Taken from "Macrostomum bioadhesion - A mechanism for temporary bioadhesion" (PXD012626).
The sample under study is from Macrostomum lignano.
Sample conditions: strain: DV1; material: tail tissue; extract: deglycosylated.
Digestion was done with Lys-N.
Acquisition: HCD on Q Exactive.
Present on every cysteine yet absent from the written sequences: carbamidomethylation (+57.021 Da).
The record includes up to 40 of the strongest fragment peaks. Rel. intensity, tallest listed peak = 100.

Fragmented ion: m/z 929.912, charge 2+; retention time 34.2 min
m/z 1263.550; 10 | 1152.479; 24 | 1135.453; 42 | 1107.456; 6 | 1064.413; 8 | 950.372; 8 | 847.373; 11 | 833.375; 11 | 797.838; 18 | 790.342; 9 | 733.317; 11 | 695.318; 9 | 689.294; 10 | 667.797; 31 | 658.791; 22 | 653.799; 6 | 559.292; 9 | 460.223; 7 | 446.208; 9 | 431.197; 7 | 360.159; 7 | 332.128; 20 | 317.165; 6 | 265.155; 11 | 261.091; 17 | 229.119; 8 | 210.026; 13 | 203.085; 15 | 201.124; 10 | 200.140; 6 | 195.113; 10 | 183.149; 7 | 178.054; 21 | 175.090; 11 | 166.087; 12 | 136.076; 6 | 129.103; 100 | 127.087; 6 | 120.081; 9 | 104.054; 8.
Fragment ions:
104.05  Imm-M
120.08  Imm-F
166.09  y1
175.09  int AM-28
200.14  int AK
201.12  int EV-28
203.09  int AM
229.12  int EV
261.09  int ME
265.16  y2
317.17  b3
332.13  int AME
360.16  int MEV
431.20  int AMEV
446.21  b4
460.22  int KAME
658.79  b13-18(2+)
667.80  b13(2+)
689.29  b6
733.32  b14(2+)
790.34  b7
797.84  b15(2+)
847.37  b16(2+)
950.37  b8
1064.41  b10
1107.46  a11
1135.45  b11
1263.55  b12
Matches:
* KGMENETCGGAKAMEVF, probability 99%
Matched intensity: 61%
Backbone bonds with an ion: 12 of 16
Neutral mass: 1857.809 Da
Specificity: one end was not made by the enzyme
Order taken from the database: K1-M3, N5-E6